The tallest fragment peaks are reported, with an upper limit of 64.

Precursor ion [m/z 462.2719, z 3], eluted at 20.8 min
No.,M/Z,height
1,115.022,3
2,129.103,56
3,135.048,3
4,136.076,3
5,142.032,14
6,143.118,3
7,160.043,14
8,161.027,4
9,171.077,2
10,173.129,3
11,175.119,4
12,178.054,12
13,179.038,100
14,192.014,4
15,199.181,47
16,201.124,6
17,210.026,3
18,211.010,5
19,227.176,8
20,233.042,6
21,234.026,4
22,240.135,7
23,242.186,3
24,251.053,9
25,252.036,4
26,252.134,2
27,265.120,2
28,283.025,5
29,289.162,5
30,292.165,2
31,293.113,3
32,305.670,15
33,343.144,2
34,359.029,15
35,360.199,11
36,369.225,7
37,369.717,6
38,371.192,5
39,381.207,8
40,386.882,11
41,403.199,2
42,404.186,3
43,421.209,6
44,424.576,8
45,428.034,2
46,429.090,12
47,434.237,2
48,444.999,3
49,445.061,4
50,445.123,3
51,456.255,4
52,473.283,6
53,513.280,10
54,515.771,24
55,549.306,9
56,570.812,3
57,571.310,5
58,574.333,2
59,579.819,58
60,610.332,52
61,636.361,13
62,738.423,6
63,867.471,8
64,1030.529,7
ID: IIKYEKPGSPPR
Estimated probability: 0.99
Alternatives: none in contention
Mods: none
Precursor mass error: +4.6 ppm
Protein: Fibronectin (FN1, P02751)
Position in protein: 2025-2036
Protein's organism: Homo sapiens
Neutral mass: 1383.794 Da
Termini: one end was not made by the enzyme
Order not fixed by the main ion series: none
Matched peaks:
| m/z | ion |
|---|---|
| 136.08 | imm. Y |
| 175.12 | y(1)+ |
| 199.18 | a(2)+ |
| 227.18 | b(2)+ |
| 242.19 | int. IK |
| 265.12 | int. YE-CO |
| 292.17 | int. KY |
| 293.11 | int. YE |
| 305.67 | y(6)++ |
| 369.23 | y(3)+ |
| 369.72 | y(7)++ |
| 386.88 | y(10)+++ |
| 403.20 | int. KYE-H2O |
| 421.21 | int. KYE |
| 424.58 | y(11)+++ |
| 434.24 | y(8)++ |
| 456.26 | y(4)+ |
| 513.28 | y(5)+ |
| 515.77 | y(9)++ |
| 549.31 | int. KYEK |
| 570.81 | y(10)-H2O++ |
| 571.31 | y(10)-NH3++ |
| 579.82 | y(10)++ |
| 610.33 | y(6)+ |
| 636.36 | y(11)++ |
| 738.42 | y(7)+ |
| 867.47 | y(8)+ |
| 1030.53 | y(9)+ |

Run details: The sample comes from Homo sapiens. The sample was digested using trypsin. For these spectra the fragmentation method was HCD.